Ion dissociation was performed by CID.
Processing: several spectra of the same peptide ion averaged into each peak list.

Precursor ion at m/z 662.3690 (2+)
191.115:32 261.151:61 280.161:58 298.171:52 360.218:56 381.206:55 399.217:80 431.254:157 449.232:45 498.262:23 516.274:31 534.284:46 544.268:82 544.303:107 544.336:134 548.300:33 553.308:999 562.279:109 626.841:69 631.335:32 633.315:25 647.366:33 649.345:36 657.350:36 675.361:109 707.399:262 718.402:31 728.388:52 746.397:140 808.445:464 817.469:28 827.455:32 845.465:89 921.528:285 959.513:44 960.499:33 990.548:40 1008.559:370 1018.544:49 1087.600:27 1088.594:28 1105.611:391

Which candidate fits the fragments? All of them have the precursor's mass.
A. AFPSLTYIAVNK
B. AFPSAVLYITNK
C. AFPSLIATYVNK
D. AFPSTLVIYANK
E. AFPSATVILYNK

A.

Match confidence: high, 99%
Fragment ions:
ion	m/z
a2	191.115
y2	261.151
int(PSL-18)	280.161
int(PSL)	298.171
y3	360.218
int(PSLT)	399.217
y4	431.254
int(TYIA)	449.232
b5-18	498.262
b5	516.274
y10-18^2	544.303
y5	544.336
y10^2	553.308
int(PSLTY)	562.279
y11^2	626.841
int(PSLTYI)	675.361
y6	707.399
y7	808.445
y8	921.528
y9-18	990.548
y9	1008.559
y10-18	1087.600
y10-18 iso1	1088.594
y10	1105.611